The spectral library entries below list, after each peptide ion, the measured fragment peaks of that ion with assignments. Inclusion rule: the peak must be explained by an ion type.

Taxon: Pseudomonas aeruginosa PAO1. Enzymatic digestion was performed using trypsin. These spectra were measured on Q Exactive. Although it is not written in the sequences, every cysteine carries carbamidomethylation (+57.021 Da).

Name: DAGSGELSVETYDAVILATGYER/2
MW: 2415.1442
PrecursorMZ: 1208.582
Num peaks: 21
175.119 119 y1
187.072 74 b2
300.155 121 int. GEL
304.162 77 y2
331.123 75 b4
524.248 145 y4
612.266 113 b7-H2O
625.293 148 y5
630.271 160 b7
696.329 605 y6
699.294 115 b8-H2O
798.363 88 b9-H2O
809.418 669 y7
922.494 515 y8
1021.562 132 y9
1092.603 414 y10
1370.700 563 y12
1471.740 752 y13
1600.783 999 y14
1699.851 375 y15
1786.883 779 y16
Estimated probability: 99%

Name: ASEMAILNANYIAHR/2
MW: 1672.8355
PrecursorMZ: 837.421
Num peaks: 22
175.119 239 y1
270.108 211 b3-H2O
288.119 254 b3
312.177 89 y2
383.214 235 y3
401.149 78 b4-H2O
419.158 186 b4
462.204 100 a5
472.189 192 b5-H2O
490.198 409 b5
496.294 62 y4
585.269 62 b6-H2O
603.283 202 b6
659.361 66 y5
773.406 218 y6
828.424 222 prec-H2O(2+)
844.444 254 y7
958.485 864 y8
1071.566 999 y9
1184.654 507 y10
1255.696 363 y11
1386.742 62 y12
Estimated probability: 90%

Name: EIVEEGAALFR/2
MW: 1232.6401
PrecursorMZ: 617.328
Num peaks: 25
86.097 594 imm L/I
102.055 108 a1
120.081 358 imm F
129.066 62 int. GA
175.119 253 y1
201.123 180 int. VE-CO
215.139 999 a2
225.123 129 b2-H2O
229.118 331 int. VE
233.164 269 int. LF-CO
243.134 586 b2
259.092 90 int. EE
261.159 107 int. LF
324.191 172 b3-H2O
342.202 90 b3
358.161 75 int. VEE
435.271 129 y3
506.312 154 y4
577.347 113 y5
634.366 737 y6
745.399 70 y7-H2O
763.409 662 y7
874.446 158 y8-H2O
892.451 905 y8
991.520 705 y9
Estimated probability: 99%

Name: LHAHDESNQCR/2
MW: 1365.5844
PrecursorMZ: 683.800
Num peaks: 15
110.072 83 imm H
175.119 65 y1
209.103 96 int. HA
223.156 75 a2
251.150 971 b2
322.186 480 b3
523.208 89 y8(2+)
558.729 258 y9(2+)
627.261 421 y10(2+)
664.287 160 y5
675.288 75 prec-NH3(2+)
793.323 257 y6
908.353 415 y7
1045.415 673 y8
1116.446 999 y9
Estimated probability: 99%